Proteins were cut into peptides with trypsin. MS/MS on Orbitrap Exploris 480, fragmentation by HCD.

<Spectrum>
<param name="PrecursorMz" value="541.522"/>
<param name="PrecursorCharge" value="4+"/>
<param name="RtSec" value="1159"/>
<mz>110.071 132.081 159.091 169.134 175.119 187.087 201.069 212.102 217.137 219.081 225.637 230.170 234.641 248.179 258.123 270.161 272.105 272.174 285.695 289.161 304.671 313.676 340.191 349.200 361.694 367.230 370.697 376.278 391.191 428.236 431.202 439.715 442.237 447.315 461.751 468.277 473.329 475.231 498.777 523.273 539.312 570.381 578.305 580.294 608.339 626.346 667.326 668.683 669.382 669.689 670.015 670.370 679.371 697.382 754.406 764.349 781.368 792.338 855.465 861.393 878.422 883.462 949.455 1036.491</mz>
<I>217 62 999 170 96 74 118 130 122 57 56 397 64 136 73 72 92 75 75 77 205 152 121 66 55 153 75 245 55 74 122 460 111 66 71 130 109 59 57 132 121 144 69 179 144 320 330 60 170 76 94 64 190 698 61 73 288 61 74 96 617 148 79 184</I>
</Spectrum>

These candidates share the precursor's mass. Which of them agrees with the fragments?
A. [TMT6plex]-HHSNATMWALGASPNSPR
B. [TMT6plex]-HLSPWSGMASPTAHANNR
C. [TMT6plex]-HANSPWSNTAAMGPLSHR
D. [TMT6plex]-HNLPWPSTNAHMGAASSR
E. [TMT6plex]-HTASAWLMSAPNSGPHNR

E, i.e. [TMT6plex]-HTASAWLMSAPNSGPHNR.

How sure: 0.99
What each peak is:
immonium W	159.09
b(5)	697.38
y(8)	878.42
y(8)^2+	439.72
cleaved tag	230.17
y(6)	667.33
b(4)	626.35
y(7)	781.37
immonium H	110.07
b(4)-H2O^2+	304.67
b(5)-H2O	679.37
y(10)	1036.49
y(5)	580.29
b(1)	367.23
b(4)^2+	313.68
b(6)	883.46
b(4)-H2O	608.34
y(4)	523.27
b(2)	468.28
int. PN	212.10
y(8)-NH3^2+	431.20
b(5)-H2O^2+	340.19
b(3)	539.31
int. MS-H2O	201.07
b(6)^2+	442.24
y(8)-NH3	861.39
y(1)	175.12
y(9)	949.46
y(2)	289.16
a(6)	855.47
y(7)-NH3	764.35
int. AW	258.12
b(3)^2+	270.16
b(2)^2+	234.64
y(9)^2+	475.23
int. MS	219.08
b(7)^2+	498.78
b(2)-H2O^2+	225.64
y(7)^2+	391.19